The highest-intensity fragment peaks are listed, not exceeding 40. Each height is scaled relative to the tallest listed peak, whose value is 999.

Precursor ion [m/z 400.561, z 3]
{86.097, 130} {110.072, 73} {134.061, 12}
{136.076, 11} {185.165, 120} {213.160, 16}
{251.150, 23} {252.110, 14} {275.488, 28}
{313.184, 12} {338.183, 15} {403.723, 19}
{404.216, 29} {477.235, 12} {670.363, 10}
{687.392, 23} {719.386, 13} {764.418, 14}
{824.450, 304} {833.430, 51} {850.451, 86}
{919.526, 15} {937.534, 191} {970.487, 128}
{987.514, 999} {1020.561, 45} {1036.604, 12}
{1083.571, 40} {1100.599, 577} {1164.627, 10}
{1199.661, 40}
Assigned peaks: y2 +RY 338.183, y6 850.451, y7 +H 987.514, y8 +L 1100.599, b2 +VL 213.160, y5-NH3 719.386, y6-NH3 833.430, y7-NH3 970.487, y8-NH3 1083.571, a2 185.165, parent 1199.661, internal LH 251.150, internal HN 252.110, imm(L/I) 86.097, imm(H) 110.072, imm(Y) 136.076
Peptide candidates:
1. VLHNLRERY - 98%
Mods: none
Cleavages seen: 4 of 8
Precursor neutral mass: 1198.661 Da

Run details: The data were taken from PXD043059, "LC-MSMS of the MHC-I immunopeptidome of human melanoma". The analysed material came from Homo sapiens. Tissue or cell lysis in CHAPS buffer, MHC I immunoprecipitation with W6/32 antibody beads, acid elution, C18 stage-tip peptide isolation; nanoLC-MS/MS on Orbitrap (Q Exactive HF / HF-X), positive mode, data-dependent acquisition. Conditions of this sample: extract: MHC class I immunoprecipitated peptides. These are peptides measured without any protease digest.